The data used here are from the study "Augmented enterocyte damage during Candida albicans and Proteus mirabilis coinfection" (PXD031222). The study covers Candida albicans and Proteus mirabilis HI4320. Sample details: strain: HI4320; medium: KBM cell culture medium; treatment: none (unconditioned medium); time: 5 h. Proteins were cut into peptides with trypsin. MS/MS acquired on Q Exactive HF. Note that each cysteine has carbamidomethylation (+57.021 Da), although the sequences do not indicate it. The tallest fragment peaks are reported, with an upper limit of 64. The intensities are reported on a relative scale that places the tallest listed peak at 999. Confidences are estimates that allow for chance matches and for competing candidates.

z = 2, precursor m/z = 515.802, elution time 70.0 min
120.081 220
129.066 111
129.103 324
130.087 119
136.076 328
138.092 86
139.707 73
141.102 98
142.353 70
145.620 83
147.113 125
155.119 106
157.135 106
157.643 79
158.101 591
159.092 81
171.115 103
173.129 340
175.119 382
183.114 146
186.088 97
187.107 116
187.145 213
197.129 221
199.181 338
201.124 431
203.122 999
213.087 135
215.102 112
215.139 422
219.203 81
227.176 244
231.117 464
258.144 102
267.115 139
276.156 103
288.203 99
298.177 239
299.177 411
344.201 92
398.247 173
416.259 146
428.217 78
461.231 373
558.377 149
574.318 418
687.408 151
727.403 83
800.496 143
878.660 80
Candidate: MVLILGQEK (very strong)
Modifications: none; Theoretical neutral mass: 1029.5893 Da; Cleavages seen: 6 of 8; Source protein: tRNA/rRNA methyltransferase (PMI0401, B4EUY2); Species: Proteus mirabilis
Peak identities: y(1)-H2O at 129.103; y(1)-NH3 at 130.087; y(1) at 147.113; a(2) at 203.122; b(2) at 231.117; y(2)-H2O at 258.144; y(2) at 276.156; b(3) at 344.201; int LGQE at 428.217; y(4) at 461.231; y(5) at 574.318; y(6) at 687.408; y(7) at 800.496